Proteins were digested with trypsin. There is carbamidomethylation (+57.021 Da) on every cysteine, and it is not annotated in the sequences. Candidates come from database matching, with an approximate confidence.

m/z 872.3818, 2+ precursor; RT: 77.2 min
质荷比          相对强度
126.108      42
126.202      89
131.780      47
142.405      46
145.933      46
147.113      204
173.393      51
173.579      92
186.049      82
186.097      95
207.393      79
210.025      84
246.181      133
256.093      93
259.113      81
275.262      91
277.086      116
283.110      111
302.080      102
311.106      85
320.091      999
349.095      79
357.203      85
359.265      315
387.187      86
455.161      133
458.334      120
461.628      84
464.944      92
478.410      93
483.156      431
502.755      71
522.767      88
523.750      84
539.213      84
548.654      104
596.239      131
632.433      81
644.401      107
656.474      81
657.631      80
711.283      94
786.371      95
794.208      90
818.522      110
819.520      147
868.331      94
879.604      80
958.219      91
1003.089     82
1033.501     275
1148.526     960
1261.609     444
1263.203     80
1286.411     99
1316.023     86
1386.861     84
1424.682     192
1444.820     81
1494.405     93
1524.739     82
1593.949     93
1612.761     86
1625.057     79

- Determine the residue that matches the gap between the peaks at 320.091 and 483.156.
  The gap amounts to 163.065; the matching residue is tyrosine (Y) at residue mass 163.063.

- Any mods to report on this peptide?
  Yes. To be listed: carbamylation on the N-terminus and oxidation on M2.

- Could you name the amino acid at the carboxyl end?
  Residue: lysine (K).

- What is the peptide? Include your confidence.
  [+43.0058]-EM[+15.9949]YLDCDNDAVLVK 90%

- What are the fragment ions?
  - y1, 147.11
- y2, 246.18
- y3, 359.27
- y4, 458.33
- y6, 644.40
- y9, 1033.50
- y10, 1148.53
- y11, 1261.61
- y12, 1424.68
- b2, 320.09
- b3, 483.16
- b4, 596.24
- b2-CH4SO, 256.09
- b2-H2O, 302.08
- a3, 455.16
- internal-M[+15.9949]Y-CO, 283.11
- internal-M[+15.9949]Y, 311.11

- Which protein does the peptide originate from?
  Histidine biosynthesis bifunctional protein HisIE (hisI, A0A916KN46), residues 68 to 81.

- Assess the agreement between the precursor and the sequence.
  theoretical_mz=872.3818; error=-0.1 ppm.

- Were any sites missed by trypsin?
  None were missed.

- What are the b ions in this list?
  b2, b3 and b4.